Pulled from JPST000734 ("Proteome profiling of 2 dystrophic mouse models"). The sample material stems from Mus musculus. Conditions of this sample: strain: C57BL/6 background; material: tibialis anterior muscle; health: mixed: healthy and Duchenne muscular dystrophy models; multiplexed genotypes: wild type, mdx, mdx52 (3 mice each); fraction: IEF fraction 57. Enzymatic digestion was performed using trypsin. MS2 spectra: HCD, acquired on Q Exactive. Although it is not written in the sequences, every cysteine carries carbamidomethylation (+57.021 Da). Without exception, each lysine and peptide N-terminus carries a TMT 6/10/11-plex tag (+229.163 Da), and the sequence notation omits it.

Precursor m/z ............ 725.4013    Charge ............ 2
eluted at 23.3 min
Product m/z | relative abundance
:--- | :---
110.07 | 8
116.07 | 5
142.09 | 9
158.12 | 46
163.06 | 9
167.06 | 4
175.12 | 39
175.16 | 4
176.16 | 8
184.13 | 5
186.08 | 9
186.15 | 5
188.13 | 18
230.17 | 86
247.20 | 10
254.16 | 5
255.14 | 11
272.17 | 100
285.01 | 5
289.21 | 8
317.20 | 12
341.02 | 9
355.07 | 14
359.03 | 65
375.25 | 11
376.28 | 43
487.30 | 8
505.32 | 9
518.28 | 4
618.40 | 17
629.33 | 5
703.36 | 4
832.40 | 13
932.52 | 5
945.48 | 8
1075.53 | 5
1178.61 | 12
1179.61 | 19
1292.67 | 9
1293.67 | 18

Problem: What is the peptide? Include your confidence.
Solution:
1) SSNGQELEK: almost certain

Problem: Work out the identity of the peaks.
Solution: y1 376.28; y2 505.32; y3 618.40; y6 932.52; b1 317.20; b3 518.28; b5 703.36; b6 832.40; b7 945.48; y2-H2O 487.30; a1 289.21; intact tag 230.17

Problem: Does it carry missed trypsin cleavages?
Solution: Zero.

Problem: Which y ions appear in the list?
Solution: y1, y2, y3 and y6.